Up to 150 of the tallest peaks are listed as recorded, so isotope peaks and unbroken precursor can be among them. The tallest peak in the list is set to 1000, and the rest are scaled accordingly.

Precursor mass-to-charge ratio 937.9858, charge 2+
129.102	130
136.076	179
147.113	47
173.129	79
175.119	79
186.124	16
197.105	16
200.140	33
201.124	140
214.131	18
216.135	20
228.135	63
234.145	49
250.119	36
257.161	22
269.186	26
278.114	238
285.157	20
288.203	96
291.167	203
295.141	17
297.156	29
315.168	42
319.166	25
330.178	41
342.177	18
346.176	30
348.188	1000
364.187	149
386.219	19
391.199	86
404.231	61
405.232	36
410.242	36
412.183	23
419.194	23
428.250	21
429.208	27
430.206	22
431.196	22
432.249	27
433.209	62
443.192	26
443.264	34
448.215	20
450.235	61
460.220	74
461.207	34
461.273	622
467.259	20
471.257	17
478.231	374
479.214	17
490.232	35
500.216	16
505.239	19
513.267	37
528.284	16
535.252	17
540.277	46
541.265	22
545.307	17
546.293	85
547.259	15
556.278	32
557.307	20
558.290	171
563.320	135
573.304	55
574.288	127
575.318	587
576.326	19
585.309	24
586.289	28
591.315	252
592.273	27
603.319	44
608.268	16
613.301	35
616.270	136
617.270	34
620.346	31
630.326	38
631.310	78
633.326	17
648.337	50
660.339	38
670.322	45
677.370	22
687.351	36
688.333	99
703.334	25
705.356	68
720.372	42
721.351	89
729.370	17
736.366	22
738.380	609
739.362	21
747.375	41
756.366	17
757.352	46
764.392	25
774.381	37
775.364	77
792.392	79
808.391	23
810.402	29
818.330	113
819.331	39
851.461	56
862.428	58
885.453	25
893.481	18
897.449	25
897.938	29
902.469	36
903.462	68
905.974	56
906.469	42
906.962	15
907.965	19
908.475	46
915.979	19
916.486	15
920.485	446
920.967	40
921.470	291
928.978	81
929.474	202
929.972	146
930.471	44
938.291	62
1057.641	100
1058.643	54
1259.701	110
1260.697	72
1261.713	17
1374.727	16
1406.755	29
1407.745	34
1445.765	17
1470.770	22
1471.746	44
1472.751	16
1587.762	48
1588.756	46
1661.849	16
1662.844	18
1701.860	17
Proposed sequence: GRSEADSDKNATILELR (confidence 90%)
Mods: none
Elemental formula: C76H131N25O30
Monoisotopic mass: 1873.9494 Da
Share of listed intensity explained: 15%
Species: Homo sapiens
Neutral mass: 1873.957 Da
Residues the ladder does not order: G1-R2, S3-E4, S7-D8, K9-E15
Identified fragments: 175.119 y1, 288.203 y2, 1057.641 y9, 1259.701 y11, 1374.727 y12, 1445.765 y13, 1661.849 y15, 214.131 b2, 430.206 b4, 616.270 b6, 818.330 b8, 1587.762 b15, 197.105 b2-NH3, 608.268 b12-NH3^2, 721.351 b14-NH3^2, 928.978 p-H2O^2, 929.474 p-NH3^2, 617.270 b6+i, 819.331 b8+i, 929.972 p-NH3^2+i, 930.471 p-NH3^2+2i, 1058.643 y9+i, 1260.697 y11+i, 1588.756 b15+i, 1662.844 y15+i

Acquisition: The origin of the sample is Homo sapiens. Conditions of this sample: material: integrin adhesion complexes from keratinocytes; time: 72 h culture; extract: DTBP-crosslinked integrin adhesion complex isolation, in-gel trypsin digestion. The digest was prepared with trypsin. Instrument for these spectra: Q Exactive HF.